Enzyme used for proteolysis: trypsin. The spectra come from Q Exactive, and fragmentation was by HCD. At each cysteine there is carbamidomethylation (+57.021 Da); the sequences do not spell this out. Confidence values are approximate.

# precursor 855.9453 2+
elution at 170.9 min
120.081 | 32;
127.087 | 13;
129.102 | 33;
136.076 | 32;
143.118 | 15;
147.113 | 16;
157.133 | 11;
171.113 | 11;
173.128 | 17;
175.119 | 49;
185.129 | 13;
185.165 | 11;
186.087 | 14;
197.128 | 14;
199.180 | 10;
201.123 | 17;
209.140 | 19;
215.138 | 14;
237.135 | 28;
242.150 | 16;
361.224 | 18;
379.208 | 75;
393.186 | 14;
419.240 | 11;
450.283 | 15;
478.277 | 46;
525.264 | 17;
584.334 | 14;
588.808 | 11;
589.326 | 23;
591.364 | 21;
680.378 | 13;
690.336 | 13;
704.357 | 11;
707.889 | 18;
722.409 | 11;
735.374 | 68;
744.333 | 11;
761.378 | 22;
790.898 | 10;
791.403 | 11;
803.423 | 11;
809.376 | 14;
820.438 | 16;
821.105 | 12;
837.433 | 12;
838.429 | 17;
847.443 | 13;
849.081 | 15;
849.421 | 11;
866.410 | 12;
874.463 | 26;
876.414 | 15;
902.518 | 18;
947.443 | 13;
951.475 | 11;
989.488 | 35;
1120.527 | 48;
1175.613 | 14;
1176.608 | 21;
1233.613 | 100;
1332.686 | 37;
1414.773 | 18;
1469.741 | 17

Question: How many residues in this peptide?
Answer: Residues: 15.

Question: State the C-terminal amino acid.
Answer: That is arginine (R).

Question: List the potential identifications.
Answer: LQHVLMDLGDLDSVR
P(correct): 99%

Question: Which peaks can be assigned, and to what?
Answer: 143.118 internal-LG-28, 171.113 internal-LG, 175.119 y1, 209.140 internal-HV-28, 237.135 internal-HV, 242.150 b2, 379.208 b3, 450.283 a4, 478.277 b4, 589.326 y5, 591.364 b5, 704.357 y6, 735.374 y13^2, 761.378 y7, 790.898 y14-17^2, 791.403 y14-17^2 isotope, 837.433 b7, 874.463 y8, 989.488 y9, 1120.527 y10, 1233.613 y11, 1332.686 y12, 1469.741 y13

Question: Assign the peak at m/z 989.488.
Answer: The peak at m/z 989.488 is y9: the last 9 residues (DLGDLDSVR), charge 1+.

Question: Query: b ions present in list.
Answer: b2, b3, b4, b5 and b7.

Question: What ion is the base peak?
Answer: The peak at m/z 1233.613 comes from y11, that is, the last 11 residues (LMDLGDLDSVR), charge 1+.

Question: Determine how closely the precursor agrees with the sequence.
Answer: The deviation from the calculated m/z of 855.9458 is -0.6 ppm.